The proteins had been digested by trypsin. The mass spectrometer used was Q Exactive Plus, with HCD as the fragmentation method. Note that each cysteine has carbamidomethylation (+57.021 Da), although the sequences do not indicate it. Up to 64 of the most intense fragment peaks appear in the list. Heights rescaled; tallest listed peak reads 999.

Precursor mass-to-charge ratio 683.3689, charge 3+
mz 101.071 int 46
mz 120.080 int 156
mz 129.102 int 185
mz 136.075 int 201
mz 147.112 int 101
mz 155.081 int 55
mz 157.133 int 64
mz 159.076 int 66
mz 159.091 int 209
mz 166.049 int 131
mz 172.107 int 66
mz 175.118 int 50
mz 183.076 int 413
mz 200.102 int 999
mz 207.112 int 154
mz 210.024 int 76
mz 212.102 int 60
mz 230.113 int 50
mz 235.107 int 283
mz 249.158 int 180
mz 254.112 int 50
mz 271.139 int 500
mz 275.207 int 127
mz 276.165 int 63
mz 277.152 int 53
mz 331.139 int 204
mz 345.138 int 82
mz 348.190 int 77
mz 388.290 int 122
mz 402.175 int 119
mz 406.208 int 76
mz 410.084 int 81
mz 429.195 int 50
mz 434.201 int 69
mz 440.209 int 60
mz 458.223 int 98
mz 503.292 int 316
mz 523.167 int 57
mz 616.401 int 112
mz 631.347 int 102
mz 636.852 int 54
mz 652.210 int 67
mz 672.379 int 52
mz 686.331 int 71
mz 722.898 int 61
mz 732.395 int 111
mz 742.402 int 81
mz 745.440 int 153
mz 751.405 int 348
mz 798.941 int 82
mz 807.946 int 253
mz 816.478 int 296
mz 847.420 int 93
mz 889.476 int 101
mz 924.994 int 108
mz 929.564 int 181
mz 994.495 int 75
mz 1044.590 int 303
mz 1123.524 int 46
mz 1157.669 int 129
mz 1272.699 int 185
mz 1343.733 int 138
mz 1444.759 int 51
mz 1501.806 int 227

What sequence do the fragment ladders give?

The precursor at m/z 683.3689 with charge 3+ has a neutral mass of 2047.085 Da.

For the y series, read from the C-terminus and start from water plus a proton (19.018):
y1 147.112: +128.094 = K
y2 275.207: +128.095 = K
y3 388.290: +113.083 = L/I
y5 616.401: +228.111 = perhaps D + L/I, or E + V, or M + P (order unknown)
y6 745.440: +129.039 = E
y7 816.478: +71.038 = A
y8 929.564: +113.086 = L/I
y9 1044.590: +115.026 = D
y10 1157.669: +113.079 = L/I
y11 1272.699: +115.030 = D
y12 1343.733: +71.034 = A
y14 1501.806: +158.073 = perhaps A + S, or G + T (order unknown)
MH+ minus the last y ion: 546.29 = an open gap

Take a proton (1.007) as the start and read the b series from the N-terminus:
b2 200.102: +199.095 = perhaps A + Q (order unknown)
b3 271.139: +71.037 = A
b4 434.201: +163.062 = Y

Between the cleavages of b 434.201 and y 1501.806, by the precursor mass: 113.09 = L/I

Combined: <gap 199.095>AYL<gap 158.073>ADLDLAE<gap 228.111>LKK. These steps give only the mass of each gap. L stands for leucine or isoleucine, which have the same mass.

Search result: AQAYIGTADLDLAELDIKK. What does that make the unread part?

199.095 = AQ (calculated 199.096)
158.073 = GT (calculated 158.069)
228.111 = LD (calculated 228.111)
Calculated mass 2047.084 Da; observed 2047.085 Da.

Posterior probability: 0.99
Assigned peaks:
Q immonium	101.071
y1-H2O	129.102
Y immonium	136.075
y1	147.112
int(GT)	159.076
a2	172.107
b2-NH3	183.076
b2	200.102
int(AY-CO)	207.112
int(GTA-H2O)	212.102
int(GTA)	230.113
int(AY)	235.107
int(YI-CO)	249.158
b3-NH3	254.112
b3	271.139
y2	275.207
int(YI)	277.152
int(GTAD)	345.138
int(AYI)	348.190
y3	388.290
a4	406.208
int(DLAE)	429.195
b4	434.201
y5	616.401
y11++	636.852
y12++	672.379
y13++	722.898
y14-H2O++	742.402
y6	745.440
y14++	751.405
y15-H2O++	798.941
y15++	807.946
y7	816.478
y16++	889.476
y17++	924.994
y8	929.564
y9	1044.590
y10	1157.669
y11	1272.699
y12	1343.733
y14	1501.806